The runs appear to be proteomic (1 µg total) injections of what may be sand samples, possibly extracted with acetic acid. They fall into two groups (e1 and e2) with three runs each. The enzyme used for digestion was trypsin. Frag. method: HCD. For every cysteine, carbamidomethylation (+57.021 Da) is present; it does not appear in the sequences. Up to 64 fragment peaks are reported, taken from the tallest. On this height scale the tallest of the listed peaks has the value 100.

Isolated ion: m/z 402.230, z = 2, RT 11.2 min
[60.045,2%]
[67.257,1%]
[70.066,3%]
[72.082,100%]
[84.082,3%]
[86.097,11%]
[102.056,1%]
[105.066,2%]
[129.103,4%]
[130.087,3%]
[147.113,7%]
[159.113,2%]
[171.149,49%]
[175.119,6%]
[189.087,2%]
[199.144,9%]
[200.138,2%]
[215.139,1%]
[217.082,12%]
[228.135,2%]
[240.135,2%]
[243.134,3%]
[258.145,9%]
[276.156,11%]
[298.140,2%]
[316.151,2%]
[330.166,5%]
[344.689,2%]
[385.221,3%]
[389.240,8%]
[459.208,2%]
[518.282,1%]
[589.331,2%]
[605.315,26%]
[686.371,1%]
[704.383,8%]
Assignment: VVSEIEK, very strong
Molecular formula: C35H62N8O13 | Theoretical neutral mass: 802.4436 Da | Bond coverage: 6 of 6 | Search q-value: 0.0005 | Residues the ladder does not order: none
Assignments: y1 (147.113), y2 (276.156), y3 (389.240), y4 (518.282), y5 (605.315), y6 (704.383), b2 (199.144), y1-H2O (129.103), y1-NH3 (130.087), y2-H2O (258.145), y6-H2O (686.371), a2 (171.149), internal SE-CO (189.087), internal EI-CO (215.139), internal SE (217.082), internal EI (243.134), internal VSE-H2O (298.140), internal VSE (316.151), internal SEI (330.166), internal SEIE (459.208), S immonium (60.045), V immonium (72.082), K-NH3 immonium (84.082), L/I immonium (86.097), E immonium (102.056)